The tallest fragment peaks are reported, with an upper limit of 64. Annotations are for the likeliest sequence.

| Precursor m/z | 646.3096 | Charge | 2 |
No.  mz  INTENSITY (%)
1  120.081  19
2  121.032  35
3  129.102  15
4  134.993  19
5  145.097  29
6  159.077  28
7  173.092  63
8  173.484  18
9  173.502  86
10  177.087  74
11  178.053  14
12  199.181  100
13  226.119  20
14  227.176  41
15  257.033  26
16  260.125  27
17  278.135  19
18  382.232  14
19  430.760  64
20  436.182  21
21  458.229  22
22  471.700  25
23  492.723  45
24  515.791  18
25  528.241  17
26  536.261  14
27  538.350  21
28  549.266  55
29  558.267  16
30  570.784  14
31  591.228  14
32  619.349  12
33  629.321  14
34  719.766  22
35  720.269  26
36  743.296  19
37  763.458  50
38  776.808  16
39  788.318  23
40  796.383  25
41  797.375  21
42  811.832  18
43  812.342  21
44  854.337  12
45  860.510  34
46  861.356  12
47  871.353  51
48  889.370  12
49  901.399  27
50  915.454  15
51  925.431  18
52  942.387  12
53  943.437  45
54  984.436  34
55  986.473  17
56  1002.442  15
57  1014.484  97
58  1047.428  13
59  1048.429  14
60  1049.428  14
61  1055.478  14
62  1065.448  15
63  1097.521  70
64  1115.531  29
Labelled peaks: 120.08 is imm(F) | 159.08 is y2-H2O | 177.09 is y2 | 199.18 is a2 | 227.18 is b2 | 260.13 is y3-H2O | 278.14 is y3 | 549.27 is b10-H2O(2+) | 558.27 is b10(2+) | 796.38 is b7 | 925.43 is b8-H2O | 1014.48 is b9 | 1047.43 is y10-H2O | 1048.43 is y10-H2O M+1 | 1049.43 is y10-H2O M+2 | 1065.45 is y10 | 1097.52 is b10-H2O | 1115.53 is b10
Top candidate: IIQC(cam)HGSFATAS [moderate, 80%]
Measured neutral mass: 1290.605 Da

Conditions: The material is from Homo sapiens. Conditions of this sample: material: recombinant acetylated p53 with Sirt1; genotype: p53 wild type (tetrameric), acetylated by p300; treatment: Sirt1 deacetylation with NAD+; time: 0 min after Sirt1 addition; extract: ArgC digest. Fragmented using HCD.